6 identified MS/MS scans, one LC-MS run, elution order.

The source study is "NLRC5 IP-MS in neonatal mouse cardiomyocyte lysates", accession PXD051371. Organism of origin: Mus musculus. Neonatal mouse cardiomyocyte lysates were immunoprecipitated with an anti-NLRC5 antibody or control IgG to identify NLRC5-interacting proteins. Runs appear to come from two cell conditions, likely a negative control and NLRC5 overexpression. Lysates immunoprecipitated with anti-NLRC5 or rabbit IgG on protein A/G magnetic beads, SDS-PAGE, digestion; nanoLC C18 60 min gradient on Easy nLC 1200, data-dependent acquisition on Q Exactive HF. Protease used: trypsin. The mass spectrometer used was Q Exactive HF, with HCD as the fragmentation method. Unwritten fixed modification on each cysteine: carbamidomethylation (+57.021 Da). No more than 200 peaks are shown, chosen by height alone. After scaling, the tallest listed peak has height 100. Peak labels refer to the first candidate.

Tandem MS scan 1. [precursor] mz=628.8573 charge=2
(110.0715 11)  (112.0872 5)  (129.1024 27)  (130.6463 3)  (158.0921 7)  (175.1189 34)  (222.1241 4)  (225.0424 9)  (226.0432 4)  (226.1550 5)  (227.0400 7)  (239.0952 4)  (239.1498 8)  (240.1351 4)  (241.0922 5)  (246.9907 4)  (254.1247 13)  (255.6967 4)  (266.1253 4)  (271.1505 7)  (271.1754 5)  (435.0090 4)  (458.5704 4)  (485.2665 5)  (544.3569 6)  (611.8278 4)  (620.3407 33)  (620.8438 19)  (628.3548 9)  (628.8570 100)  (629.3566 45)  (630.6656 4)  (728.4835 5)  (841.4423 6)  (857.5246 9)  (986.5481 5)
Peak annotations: 175.12 -> y1 +R, 544.36 -> y4 +KQL, 728.48 -> y6 +AI, 857.52 -> y7 +E, 986.55 -> y8 +E, 271.15 -> b2 +NR, 841.44 -> b7, 485.27 -> b8^2 +Q, 158.09 -> y1-17, 271.18 -> y2-17, 254.12 -> b2-17, 620.34 -> precursor-17^2, 628.86 -> precursor^2, 112.09 -> Imm-R-17, 620.84 -> precursor-17^2 13C, 629.36 -> precursor^2 13C
Leading candidate: NREEAIKQLR, 0.99
Mods: none
Source protein: Myosin-9 (Myh9, Q8VDD5)
Residues: 1632-1641

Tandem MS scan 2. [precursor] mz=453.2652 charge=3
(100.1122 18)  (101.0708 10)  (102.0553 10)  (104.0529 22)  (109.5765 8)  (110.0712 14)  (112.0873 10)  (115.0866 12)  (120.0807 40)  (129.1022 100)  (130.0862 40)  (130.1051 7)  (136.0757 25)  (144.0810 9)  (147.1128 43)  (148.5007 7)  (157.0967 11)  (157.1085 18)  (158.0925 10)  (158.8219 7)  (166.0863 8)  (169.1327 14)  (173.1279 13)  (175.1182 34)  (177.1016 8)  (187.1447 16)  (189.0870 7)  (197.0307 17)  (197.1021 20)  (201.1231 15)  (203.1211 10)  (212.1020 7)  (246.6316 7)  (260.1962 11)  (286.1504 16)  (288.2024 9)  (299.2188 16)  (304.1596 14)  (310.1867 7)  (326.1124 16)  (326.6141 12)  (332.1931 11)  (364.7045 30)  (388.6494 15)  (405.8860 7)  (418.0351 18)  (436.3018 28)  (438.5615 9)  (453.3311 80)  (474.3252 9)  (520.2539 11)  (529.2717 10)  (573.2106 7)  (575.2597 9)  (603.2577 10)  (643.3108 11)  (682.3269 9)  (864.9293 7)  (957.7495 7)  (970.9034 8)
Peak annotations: 147.11 -> y1 +K, 260.20 -> y2 +L, 187.14 -> y3^2 +L, 474.33 -> y4 +T, 286.15 -> b2 +RE, 529.27 -> b4 +KD, 643.31 -> b5 +N, 129.10 -> y1-18, 130.09 -> y1-17, 101.07 -> Imm-Q, 102.06 -> Imm-E, 112.09 -> Imm-R-17, 130.11 -> y1-18 13C
Leading candidate: REKDNIQTLLK, 0.99
Mods: none
Source protein: Ankycorbin (Rai14, Q9EP71)
Residues: 832-842

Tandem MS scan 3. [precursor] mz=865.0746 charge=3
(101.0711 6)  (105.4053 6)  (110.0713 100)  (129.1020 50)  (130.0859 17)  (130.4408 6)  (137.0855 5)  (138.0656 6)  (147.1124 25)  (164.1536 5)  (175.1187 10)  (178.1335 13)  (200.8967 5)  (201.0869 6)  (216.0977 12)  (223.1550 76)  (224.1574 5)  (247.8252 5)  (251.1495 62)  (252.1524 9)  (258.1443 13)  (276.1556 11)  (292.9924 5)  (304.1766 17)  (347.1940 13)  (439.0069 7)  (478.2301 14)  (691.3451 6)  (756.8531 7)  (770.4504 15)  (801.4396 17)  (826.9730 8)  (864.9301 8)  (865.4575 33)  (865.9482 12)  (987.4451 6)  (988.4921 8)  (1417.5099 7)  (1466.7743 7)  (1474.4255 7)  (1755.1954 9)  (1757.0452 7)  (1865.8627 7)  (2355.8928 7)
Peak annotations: 147.11 -> y1 +K, 276.16 -> y2 +E, 347.19 -> y3 +A, 478.23 -> y4 +M, 251.15 -> b2 +HL, 756.85 -> b13^2, 129.10 -> y1-18, 130.09 -> y1-17, 258.14 -> y2-18, 304.18 -> b3-18, 223.16 -> a2, 201.09 -> AE internal, 216.10 -> QS internal, 101.07 -> Imm-Q, 110.07 -> Imm-H, 224.16 -> a2 13C, 252.15 -> b2 13C
Leading candidate: HLAAENRLTEM(+15.99)ETM(+15.99)QSQLMAEK, 0.90
Mods: oxidation on M11 and oxidation on M14
Source protein: Myosin-9 (Myh9, Q8VDD5)
Residues: 861-882

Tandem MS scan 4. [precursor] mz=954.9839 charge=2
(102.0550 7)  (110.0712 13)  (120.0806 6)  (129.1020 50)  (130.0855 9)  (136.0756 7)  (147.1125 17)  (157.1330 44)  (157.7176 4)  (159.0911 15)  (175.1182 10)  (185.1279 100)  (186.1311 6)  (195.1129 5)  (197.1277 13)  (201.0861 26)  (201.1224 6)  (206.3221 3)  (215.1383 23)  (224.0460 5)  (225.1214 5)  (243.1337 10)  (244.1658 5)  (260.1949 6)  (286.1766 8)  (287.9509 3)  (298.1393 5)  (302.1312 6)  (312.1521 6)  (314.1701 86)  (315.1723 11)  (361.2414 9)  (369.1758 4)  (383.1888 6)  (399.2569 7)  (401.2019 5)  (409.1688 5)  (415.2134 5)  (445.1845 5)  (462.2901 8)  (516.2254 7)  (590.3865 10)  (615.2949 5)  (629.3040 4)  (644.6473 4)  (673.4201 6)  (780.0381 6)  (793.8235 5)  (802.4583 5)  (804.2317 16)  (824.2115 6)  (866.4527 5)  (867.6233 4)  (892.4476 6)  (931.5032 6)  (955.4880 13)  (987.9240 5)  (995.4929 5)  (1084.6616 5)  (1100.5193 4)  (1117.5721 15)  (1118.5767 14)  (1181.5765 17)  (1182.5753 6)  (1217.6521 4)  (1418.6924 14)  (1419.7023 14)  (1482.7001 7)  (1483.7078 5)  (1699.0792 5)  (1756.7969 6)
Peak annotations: 147.11 -> y1 +K, 260.19 -> y2 +L, 361.24 -> y3 +T, 462.29 -> y4 +T, 590.39 -> y5 +K, 866.45 -> y7 +EM(+15.99), 995.49 -> y8 +E, 1181.58 -> y9 +W, 1482.70 -> y12 +SDV, 185.13 -> b2 +LA, 314.17 -> b3 +E, 629.30 -> b6 +ISD, 129.10 -> y1-18, 130.09 -> y1-17, 673.42 -> y6-64, 802.46 -> y7-64, 931.50 -> y8-64, 1117.57 -> y9-64, 157.13 -> a2, 286.18 -> a3, 197.13 -> TL-18 internal, 201.09 -> AE internal, 201.12 -> IS internal, 215.14 -> TL internal, 225.12 -> EI-18 internal, 243.13 -> EI internal, 302.13 -> SDV internal, 401.20 -> AEIS internal, 415.21 -> ISDV internal, 102.06 -> Imm-E, 159.09 -> Imm-W, 186.13 -> b2 13C, 315.17 -> b3 13C, 1118.58 -> y9-64 13C, 1182.58 -> y9 13C, 1483.71 -> y12 13C
Leading candidate: LAEISDVWEEM(+15.99)KTTLK, 0.99
Mods: oxidation on M11
Source protein: Spectrin beta chain, non-erythrocytic 1 (Sptbn1, Q62261)
Residues: 1037-1052

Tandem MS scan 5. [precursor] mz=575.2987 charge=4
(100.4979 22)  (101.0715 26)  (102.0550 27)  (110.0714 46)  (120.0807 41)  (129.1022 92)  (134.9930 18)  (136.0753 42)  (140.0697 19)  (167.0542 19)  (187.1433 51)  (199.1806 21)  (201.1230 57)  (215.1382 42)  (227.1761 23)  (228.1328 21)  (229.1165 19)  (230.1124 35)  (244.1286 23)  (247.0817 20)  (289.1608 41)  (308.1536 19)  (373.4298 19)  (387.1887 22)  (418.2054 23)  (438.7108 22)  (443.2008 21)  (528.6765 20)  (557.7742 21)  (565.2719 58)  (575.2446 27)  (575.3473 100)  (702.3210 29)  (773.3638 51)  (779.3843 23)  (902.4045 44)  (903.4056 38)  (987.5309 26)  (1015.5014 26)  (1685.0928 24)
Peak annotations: 289.16 -> y2 +NR, 418.21 -> y3 +E, 565.27 -> y4 +F, 702.32 -> y5 +H, 773.36 -> y6 +A, 387.19 -> y6^2, 902.40 -> y7 +E, 1015.50 -> y8 +I, 229.12 -> b2 +VE, 443.20 -> y7-17^2, 201.12 -> a2, 187.14 -> TL-28 internal, 199.18 -> LI-28 internal, 215.14 -> TL internal, 227.18 -> LI internal, 228.13 -> LN internal, 230.11 -> QT internal, 244.13 -> KD internal, 101.07 -> Imm-Q, 102.06 -> Imm-E, 110.07 -> Imm-H, 120.08 -> Imm-F, 903.41 -> y7 13C
Leading candidate: VEKDLNELQTLIEAHFENR, 0.90
Mods: none
Source protein: Troponin T, cardiac muscle (Tnnt2, P50752)
Residues: 108-126

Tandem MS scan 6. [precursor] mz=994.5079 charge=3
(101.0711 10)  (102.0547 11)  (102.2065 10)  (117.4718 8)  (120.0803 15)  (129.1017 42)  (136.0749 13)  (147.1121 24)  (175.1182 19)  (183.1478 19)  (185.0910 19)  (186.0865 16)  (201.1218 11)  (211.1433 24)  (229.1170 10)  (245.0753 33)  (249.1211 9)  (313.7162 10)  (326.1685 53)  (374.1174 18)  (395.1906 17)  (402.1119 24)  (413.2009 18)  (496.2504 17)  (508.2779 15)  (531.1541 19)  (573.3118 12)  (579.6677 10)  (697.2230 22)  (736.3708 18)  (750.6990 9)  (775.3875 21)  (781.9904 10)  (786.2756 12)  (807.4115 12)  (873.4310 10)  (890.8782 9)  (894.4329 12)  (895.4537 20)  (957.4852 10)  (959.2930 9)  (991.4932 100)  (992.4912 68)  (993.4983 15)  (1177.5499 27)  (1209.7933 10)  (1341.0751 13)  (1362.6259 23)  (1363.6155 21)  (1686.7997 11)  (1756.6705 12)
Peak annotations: 175.12 -> y1 +R, 573.31 -> y5, 736.37 -> y6 +Y, 807.41 -> y7 +A, 894.43 -> y8 +S, 991.49 -> y9 +P, 496.25 -> y9^2, 1177.55 -> y11 +GE, 1362.63 -> y13 +GQ, 249.12 -> b2 +TF, 326.17 -> PLD internal, 413.20 -> PLDS internal, 101.07 -> Imm-Q, 102.05 -> Imm-E, 120.08 -> Imm-F, 136.07 -> Imm-Y, 992.49 -> y9 13C, 993.50 -> y9 13C2
Leading candidate: TFKNLFETLPLDSIGQGEPSAYGNINR, 0.90
Mods: none
Source protein: Xin actin-binding repeat-containing protein 1 (Xirp1, O70373)
Residues: 444-470